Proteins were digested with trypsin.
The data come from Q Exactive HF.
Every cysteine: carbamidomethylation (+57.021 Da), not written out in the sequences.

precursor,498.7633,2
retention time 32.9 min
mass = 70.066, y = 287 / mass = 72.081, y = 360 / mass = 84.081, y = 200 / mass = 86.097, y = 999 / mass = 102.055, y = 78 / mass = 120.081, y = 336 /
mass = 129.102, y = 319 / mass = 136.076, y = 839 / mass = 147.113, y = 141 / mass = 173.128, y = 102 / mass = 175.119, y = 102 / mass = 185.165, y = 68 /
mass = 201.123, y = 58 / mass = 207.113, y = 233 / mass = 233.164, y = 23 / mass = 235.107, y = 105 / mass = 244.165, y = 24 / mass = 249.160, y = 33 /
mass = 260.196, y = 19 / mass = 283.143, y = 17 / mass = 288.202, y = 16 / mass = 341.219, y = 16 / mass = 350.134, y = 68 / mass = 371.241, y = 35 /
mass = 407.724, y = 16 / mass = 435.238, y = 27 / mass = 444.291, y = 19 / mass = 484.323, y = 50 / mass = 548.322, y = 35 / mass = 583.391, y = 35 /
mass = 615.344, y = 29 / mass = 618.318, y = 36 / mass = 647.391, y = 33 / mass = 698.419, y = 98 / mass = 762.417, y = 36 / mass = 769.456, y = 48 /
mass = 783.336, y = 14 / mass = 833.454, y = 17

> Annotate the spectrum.
175.119 → y1
435.238 → y3
548.322 → y4
647.391 → y5
762.417 → y6
833.454 → y7
235.107 → b2
350.134 → b3
371.241 → y3-CH4SO
484.323 → y4-CH4SO
583.391 → y5-CH4SO
698.419 → y6-CH4SO
769.456 → y7-CH4SO
207.113 → a2
72.081 → imm(V)
86.097 → imm(L/I)
136.076 → imm(Y)

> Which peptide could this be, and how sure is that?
{"YADVLLM(+15.99)R": "almost certain"}

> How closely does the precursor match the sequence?
Calculated m/z: 498.7628; error: +1.0 ppm.